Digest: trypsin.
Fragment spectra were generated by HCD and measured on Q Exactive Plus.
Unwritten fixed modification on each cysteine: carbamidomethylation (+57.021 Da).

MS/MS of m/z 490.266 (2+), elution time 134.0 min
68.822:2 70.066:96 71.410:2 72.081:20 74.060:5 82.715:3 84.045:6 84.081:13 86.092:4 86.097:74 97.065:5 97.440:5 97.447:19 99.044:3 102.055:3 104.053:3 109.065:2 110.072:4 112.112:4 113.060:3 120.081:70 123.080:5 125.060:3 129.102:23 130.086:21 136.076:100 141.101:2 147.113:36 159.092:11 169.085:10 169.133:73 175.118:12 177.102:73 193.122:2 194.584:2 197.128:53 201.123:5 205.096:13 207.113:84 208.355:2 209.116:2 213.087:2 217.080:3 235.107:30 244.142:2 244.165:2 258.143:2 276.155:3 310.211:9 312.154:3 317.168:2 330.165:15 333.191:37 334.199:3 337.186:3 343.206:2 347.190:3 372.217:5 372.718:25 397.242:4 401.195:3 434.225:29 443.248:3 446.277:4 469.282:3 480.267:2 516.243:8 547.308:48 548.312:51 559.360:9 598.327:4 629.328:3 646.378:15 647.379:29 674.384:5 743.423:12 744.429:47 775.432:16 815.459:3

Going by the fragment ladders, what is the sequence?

Precursor at m/z 490.266 and 2+, hence neutral mass 978.517 Da.

y series, reading in from the C-terminus, initial value water plus a proton (19.018):
y1 147.113: +128.095 = K
y2 333.191: +186.078 = W
y3 446.277: +113.086 = L/I
y4 559.360: +113.083 = L/I
y5 674.384: +115.024 = D
y6 775.432: +101.048 = T
End of the y ladder to MH+: 204.09 = a mass that would fit F + G

What the steps support is {204.09}TDLLWK; they leave the rest open. Mass does not tell L from I, so L stands for either.

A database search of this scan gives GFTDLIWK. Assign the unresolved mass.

- GF: calculated 204.090, observed 204.09
Its calculated mass is 978.517 Da, and the precursor gives 978.517.

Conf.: firm, 99%
Identified fragments: 147.113 y1+, 333.191 y2+, 446.277 y3+, 559.360 y4+, 674.384 y5+, 775.432 y6+, 205.096 b2+, 129.102 y1-H2O+, 130.086 y1-NH3+, 516.243 b5-H2O+, 629.328 b6-H2O+, 177.102 a2+, 312.154 int. TDL-H2O, 330.165 int. TDL, 443.248 int. TDLI, 74.060 T immonium, 84.081 K-NH3 immonium, 86.097 L/I immonium, 120.081 F immonium, 159.092 W immonium